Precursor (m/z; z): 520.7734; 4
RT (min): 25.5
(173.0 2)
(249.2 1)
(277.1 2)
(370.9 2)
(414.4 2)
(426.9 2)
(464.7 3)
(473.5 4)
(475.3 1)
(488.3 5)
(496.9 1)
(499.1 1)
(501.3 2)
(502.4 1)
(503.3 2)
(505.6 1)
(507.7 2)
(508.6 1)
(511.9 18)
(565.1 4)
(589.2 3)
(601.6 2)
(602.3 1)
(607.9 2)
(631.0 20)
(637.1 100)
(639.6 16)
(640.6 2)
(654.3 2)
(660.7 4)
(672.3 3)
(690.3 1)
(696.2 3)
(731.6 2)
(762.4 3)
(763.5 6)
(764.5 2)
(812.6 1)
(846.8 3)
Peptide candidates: {"TASETEAITNKTQTEVTKK": "99%"}
Matched intensity: 60%; Backbone bonds with an ion: 8 of 18; Order taken from the database: T5-E6, N10-K19
Identified fragments: 173.0 (b2) | 488.3 (y13 3+) | 589.2 (y10 2+) | 607.9 (y16 3+) | 637.1 (y17 3+) | 639.6 (y11 2+) | 660.7 (y18 3+) | 672.3 (b7-H2O) | 696.2 (y12 2+) | 846.8 (y15 2+)

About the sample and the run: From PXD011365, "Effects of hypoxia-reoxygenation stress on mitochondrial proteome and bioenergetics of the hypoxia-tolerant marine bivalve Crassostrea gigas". Organism of origin: Magallana gigas. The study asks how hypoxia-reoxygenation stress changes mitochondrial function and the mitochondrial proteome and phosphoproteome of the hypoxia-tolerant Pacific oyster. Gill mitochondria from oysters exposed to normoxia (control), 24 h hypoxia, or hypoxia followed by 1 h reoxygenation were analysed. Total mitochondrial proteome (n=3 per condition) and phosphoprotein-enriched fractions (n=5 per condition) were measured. Experimental condition: material: gill mitochondria. enzyme=trypsin. Method used for fragmentation: CID. Fragment m/z values are accurate only to about 0.5.